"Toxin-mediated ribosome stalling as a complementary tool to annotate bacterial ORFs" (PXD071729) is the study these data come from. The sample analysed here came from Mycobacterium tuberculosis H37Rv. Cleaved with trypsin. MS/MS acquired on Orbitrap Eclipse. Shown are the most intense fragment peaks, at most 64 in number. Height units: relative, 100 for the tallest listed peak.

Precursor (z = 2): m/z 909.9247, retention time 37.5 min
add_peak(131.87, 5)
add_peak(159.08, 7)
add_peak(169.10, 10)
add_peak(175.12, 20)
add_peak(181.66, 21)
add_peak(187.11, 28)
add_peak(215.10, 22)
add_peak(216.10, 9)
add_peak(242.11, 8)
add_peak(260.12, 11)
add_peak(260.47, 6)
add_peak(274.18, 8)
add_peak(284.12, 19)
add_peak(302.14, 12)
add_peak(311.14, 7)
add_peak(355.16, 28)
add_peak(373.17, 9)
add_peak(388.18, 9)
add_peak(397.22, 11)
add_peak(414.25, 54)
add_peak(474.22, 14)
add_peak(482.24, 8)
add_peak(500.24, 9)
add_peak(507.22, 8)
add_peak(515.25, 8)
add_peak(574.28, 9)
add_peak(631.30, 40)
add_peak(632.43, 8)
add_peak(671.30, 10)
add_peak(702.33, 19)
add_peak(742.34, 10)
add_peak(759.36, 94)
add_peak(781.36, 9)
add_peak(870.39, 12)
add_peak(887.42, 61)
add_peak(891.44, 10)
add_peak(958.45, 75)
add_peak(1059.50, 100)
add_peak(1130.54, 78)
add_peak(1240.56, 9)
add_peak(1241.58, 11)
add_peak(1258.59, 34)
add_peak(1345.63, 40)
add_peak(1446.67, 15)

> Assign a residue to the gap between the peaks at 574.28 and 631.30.
Taking the difference yields 57.02, in agreement with glycine (G), residue mass 57.02.

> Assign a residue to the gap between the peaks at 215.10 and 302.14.
The two peaks differ by 87.04; this matches serine (S), residue mass 87.03.

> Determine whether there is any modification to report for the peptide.
Yes. Modification(s): carbamidomethylation on C15.

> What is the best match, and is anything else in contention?
DVSATSQATAQGAGC(cam)PAAR - very strong

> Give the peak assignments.
m/z 175.12: y1
m/z 414.25: y4
m/z 574.28: y5
m/z 631.30: y6
m/z 702.33: y7
m/z 759.36: y8
m/z 887.42: y9
m/z 958.45: y10
m/z 1059.50: y11
m/z 1130.54: y12
m/z 1258.59: y13
m/z 1345.63: y14
m/z 1446.67: y15
m/z 215.10: b2
m/z 302.14: b3
m/z 373.17: b4
m/z 474.22: b5
m/z 397.22: y4-NH3
m/z 870.39: y9-NH3
m/z 284.12: b3-H2O
m/z 355.16: b4-H2O
m/z 671.30: b7-H2O
m/z 742.34: b8-H2O
m/z 187.11: a2
m/z 159.08: internal-SA
m/z 169.10: internal-PA
m/z 216.10: internal-SQ
m/z 242.11: internal-SAT-H2O
m/z 260.12: internal-SAT

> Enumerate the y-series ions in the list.
y1, y4, y5, y6, y7, y8, y9, y10, y11, y12, y13, y14 and y15.

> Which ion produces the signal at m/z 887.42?
The ion observed at m/z 887.42 is y9. It represents the last 9 residues (QGAGCPAAR), charge 1+.

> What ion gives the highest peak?
You are looking at y11 at m/z 1059.50, which corresponds to the last 11 residues (TAQGAGCPAAR), charge 1+.

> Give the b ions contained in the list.
b2, b3, b4 and b5.